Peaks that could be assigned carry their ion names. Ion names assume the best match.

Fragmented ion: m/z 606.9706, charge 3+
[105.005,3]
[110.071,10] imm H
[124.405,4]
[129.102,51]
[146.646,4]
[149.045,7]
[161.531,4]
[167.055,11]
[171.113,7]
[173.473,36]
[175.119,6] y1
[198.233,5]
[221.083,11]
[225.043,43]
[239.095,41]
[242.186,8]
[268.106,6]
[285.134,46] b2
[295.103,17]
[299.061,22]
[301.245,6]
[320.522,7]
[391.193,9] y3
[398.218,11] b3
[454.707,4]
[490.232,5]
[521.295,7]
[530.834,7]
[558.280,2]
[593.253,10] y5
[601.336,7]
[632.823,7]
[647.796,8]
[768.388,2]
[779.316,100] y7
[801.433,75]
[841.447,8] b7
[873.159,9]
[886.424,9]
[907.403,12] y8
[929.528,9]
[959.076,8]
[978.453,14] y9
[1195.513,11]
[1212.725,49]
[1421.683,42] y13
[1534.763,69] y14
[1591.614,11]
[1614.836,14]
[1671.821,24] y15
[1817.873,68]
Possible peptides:
#1 FHLKVTDAKGESDTDR (confidence 99%)
Modified residues: none | Share of listed intensity explained: 37% | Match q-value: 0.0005 | Protein: Dyslexia-associated protein KIAA0319-like protein (KIAA0319L, Q8IZA0) | Species: Homo sapiens

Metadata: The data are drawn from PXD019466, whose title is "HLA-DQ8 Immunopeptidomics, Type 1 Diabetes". The sample analysed here came from Homo sapiens. Sample details: material: B lymphoblastoid cells (EBV-transformed), HLA-DQ8 immunopurified peptides; extract: anti-HLA-DQ immunoaffinity, acid elution. Protease digestion: not performed. The instrument in this experiment was Orbitrap Fusion.